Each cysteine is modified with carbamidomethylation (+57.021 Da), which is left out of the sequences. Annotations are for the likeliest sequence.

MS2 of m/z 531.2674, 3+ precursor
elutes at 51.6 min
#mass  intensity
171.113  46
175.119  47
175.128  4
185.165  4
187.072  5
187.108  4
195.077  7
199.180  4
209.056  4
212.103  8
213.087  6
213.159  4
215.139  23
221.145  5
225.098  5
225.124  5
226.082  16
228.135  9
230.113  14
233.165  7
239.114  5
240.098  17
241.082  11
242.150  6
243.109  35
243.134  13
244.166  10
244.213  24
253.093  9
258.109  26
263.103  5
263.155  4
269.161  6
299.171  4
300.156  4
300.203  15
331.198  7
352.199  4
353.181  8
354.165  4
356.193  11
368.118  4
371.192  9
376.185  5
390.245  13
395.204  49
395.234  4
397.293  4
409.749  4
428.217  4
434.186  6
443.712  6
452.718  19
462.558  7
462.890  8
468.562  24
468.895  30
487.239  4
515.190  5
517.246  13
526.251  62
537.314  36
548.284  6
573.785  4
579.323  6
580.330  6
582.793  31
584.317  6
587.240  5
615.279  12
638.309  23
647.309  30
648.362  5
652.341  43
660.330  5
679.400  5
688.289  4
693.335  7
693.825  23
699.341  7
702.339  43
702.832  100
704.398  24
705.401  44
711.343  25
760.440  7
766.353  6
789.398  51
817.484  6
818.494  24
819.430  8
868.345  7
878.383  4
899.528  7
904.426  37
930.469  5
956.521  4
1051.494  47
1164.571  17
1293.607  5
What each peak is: {"y1+ +R": 175.119, "y3+ +SK": 390.245, "y4+ +F": 537.314, "y4++": 269.161, "y5+ +D": 652.341, "y6+ +H": 789.398, "y6++": 395.204, "y7+ +D": 904.426, "y7++": 452.718, "y8+ +F": 1051.494, "y8++": 526.251, "y9+ +I": 1164.571, "y9++": 582.793, "y10++ +E": 647.309, "y11++ +Q": 711.343, "b2+ +AV": 171.113, "b3+ +Q": 299.171, "b4+ +E": 428.217, "y7-H2O++": 443.712, "y8-H2O++": 517.246, "y9-H2O++": 573.785, "y10-H2O++": 638.309, "y11-H2O++": 702.339, "y11-NH3++": 702.832, "int EI-CO": 215.139, "int DH-CO": 225.098, "int EI-H2O": 225.124, "int VQ": 228.135, "int QE-CO": 230.113, "int QE-H2O": 240.098, "int EI": 243.134, "int DH": 253.093, "int QE": 258.109, "int FD": 263.103, "int QEI-H2O": 353.181, "int DHD": 368.118, "int QEI": 371.192, "int IFD": 376.185, "int FDHD": 515.190}
Match: AVQEIFDHDFSKR
Conf.: 99%
Molecular formula: C71H106N20O22 | Precursor error: +0.8 ppm | Bonds covered: 10 of 12 | Source protein: PPi-type phosphoenolpyruvate carboxykinase 2 (PEPCK2, C4M1E4) | Residues: 516-528 | Measured neutral mass: 1590.780 Da
Probably co-isolated: NQLPYLSPK, 2+, precursor 530.30. Ions: b2+ 243.109, y2+ 244.166, y3+ 331.198, b3+ 356.193, y6+ 704.398, y7+ 817.484

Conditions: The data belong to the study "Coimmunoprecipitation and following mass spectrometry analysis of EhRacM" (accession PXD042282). The sample originates from Entamoeba histolytica HM-1:IMSS. Enzymatic digestion was performed using trypsin. These spectra were measured on Orbitrap Fusion Lumos.